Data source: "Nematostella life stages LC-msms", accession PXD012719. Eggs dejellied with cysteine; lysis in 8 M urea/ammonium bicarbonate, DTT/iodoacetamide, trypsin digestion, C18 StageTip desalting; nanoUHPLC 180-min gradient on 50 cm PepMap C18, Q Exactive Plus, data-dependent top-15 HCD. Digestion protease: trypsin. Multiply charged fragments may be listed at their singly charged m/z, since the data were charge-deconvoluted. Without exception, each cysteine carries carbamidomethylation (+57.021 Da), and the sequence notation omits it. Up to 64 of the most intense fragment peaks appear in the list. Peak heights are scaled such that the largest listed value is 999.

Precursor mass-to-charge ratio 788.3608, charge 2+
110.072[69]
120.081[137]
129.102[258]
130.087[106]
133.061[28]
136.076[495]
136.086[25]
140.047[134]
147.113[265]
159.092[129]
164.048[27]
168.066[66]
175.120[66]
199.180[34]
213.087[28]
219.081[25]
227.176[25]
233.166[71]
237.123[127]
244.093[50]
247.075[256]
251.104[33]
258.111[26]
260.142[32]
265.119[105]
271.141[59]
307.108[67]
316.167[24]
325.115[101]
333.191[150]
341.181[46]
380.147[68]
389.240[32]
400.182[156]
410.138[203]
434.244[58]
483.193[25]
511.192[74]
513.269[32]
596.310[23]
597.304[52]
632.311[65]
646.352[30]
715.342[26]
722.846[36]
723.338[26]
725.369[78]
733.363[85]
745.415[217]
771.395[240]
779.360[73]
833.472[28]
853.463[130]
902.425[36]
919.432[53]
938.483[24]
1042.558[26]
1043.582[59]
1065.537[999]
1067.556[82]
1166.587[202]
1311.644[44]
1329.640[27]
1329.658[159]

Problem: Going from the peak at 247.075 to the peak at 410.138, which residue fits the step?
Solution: The spacing comes out at 163.063. That corresponds to tyrosine (Y), residue mass 163.063.

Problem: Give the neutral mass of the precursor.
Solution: 1574.707 Da, which is the difference m/z − 1.00728 multiplied by 2.

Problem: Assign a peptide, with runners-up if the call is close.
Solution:
1. MDYTPDKQYTWK, 99%

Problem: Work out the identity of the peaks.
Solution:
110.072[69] ?
120.081[137] ?
129.102[258] y1-H2O
130.087[106] y1-NH3
133.061[28] ?
136.076[495] Imm-Y
136.086[25] ?
140.047[134] ?
147.113[265] y1
159.092[129] Imm-W
164.048[27] ?
168.066[66] ?
175.120[66] ?
199.180[34] ?
213.087[28] int PD
219.081[25] a2
227.176[25] ?
233.166[71] ?
237.123[127] int YT-CO
244.093[50] ?
247.075[256] b2
251.104[33] ?
258.111[26] ?
260.142[32] ?
265.119[105] int YT
271.141[59] ?
307.108[67] ?
316.167[24] y2-NH3
325.115[101] ?
333.191[150] y2
341.181[46] int PDK
380.147[68] int DYT
389.240[32] ?
400.182[156] ?
410.138[203] b3
434.244[58] y3
483.193[25] a4
511.192[74] b4
513.269[32] ?
596.310[23] ?
597.304[52] y4
632.311[65] ?
646.352[30] ?
715.342[26] ?
722.846[36] y11++
723.338[26] ?
725.369[78] y5
733.363[85] ?
745.415[217] ?
771.395[240] ?
779.360[73] precursor-H2O++
833.472[28] ?
853.463[130] y6
902.425[36] ?
919.432[53] ?
938.483[24] ?
1042.558[26] ?
1043.582[59] ?
1065.537[999] y8
1067.556[82] ?
1166.587[202] y9
1311.644[44] y10-H2O
1329.640[27] y10
1329.658[159] ?

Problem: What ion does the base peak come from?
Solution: Ion: y8. m/z: 1065.537. Corresponds to the last 8 residues (PDKQYTWK), charge 1+.

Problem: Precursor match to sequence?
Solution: The m/z should be 788.3610 in theory, so the error is -0.3 ppm.

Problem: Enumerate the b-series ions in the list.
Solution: b2, b3 and b4.

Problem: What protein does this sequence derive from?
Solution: Vitellogenin (NEMVEDRAFT_v1g205229, A7S177), residues 997 to 1008.